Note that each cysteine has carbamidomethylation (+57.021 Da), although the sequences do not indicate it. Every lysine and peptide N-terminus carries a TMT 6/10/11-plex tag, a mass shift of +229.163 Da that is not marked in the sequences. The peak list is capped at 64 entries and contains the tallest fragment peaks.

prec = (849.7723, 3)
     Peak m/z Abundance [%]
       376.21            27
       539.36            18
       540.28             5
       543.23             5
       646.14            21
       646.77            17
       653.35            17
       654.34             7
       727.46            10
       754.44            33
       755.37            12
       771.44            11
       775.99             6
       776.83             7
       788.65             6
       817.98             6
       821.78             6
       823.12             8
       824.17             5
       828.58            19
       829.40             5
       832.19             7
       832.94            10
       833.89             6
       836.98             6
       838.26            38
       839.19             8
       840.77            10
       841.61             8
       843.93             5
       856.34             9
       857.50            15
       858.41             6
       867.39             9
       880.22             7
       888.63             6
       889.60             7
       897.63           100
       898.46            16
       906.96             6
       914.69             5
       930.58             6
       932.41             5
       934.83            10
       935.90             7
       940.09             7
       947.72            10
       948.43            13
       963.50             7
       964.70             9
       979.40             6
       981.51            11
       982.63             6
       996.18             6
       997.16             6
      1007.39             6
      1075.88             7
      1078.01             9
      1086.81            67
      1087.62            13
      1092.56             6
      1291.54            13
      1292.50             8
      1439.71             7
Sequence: LTVEVDCNMFQNLTNYK
Estimated probability: 99%
PTMs: only the fixed ones | Elemental formula: C106[13C]8H181N25[15N]2O34S2 | Calculated mass: 2546.2915 Da | Backbone bonds with an ion: 9 of 16 | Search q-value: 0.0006 | Protein's organism: Homo sapiens | Neutral mass: 2546.295 Da
Peaks accounted for:
897.63: b13^2
1086.81: b16^2
754.44: y4
376.21: y1
646.14: b9^2
539.36: y2
653.35: y3
948.43: b14^2
1291.54: b9
755.37: y4 M+1
771.44: b5
981.51: y6
840.77: b12^2
1078.01: b16-H2O^2 or b16-NH3^2
867.39: y5
1292.50: b9 M+1
963.50: y6-H2O
982.63: y6 M+1
1092.56: y7-NH3
540.28: y2 M+1
543.23: b3

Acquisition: The specimen is from Homo sapiens. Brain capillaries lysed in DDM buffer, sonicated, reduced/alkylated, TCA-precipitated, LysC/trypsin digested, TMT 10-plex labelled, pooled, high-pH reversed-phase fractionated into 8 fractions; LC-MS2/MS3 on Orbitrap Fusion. The protease here was trypsin. The instrument was Orbitrap Fusion, and the fragmentation method was CID. Low-resolution MS/MS; allow 0.5 m/z on fragment masses.